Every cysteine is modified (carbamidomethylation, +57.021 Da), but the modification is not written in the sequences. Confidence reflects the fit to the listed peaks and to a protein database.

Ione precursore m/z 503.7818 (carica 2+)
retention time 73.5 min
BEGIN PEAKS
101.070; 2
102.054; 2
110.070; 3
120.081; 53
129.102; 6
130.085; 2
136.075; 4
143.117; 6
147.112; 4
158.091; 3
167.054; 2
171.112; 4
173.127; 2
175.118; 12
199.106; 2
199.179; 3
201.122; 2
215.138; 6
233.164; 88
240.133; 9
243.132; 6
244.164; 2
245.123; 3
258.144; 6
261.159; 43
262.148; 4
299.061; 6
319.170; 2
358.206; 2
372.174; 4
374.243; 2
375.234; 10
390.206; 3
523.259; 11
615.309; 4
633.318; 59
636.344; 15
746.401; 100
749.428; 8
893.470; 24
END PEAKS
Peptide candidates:
#1 LFIEEISR | 99%
Mods: none
Elemental formula: C46H75N11O14
Calculated mass: 1005.5495 Da
Share of listed intensity explained: 81%
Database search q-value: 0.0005
Observed mass: 1005.549 Da
Order not shown by the fragments: none
Peak assignments:
| m/z | ion |
|---|---|
| 175.118 | y1 |
| 262.148 | y2 |
| 375.234 | y3 |
| 633.318 | y5 |
| 746.401 | y6 |
| 893.470 | y7 |
| 261.159 | b2 |
| 374.243 | b3 |
| 158.091 | y1-NH3 |
| 245.123 | y2-NH3 |
| 358.206 | y3-NH3 |
| 615.309 | y5-H2O |
| 233.164 | a2 |
| 173.127 | internal-IS-CO |
| 201.122 | internal-IS |
| 215.138 | internal-IE-CO |
| 243.132 | internal-IE |
| 372.174 | internal-IEE |
| 102.054 | Imm-E |
| 120.081 | Imm-F |

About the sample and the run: The sample originates from Marchantia polymorpha. Sample conditions: run type: fraction series; material: thallus with rhizoids; pooled conditions: Tak-1, Tak-2, Mpfer-1, Mpmri-1; extract: strong cation exchange fractionation; fraction: SCX fraction 8. The digest was prepared with trypsin. Fragmentation was carried out by HCD, with Q Exactive Plus as the instrument.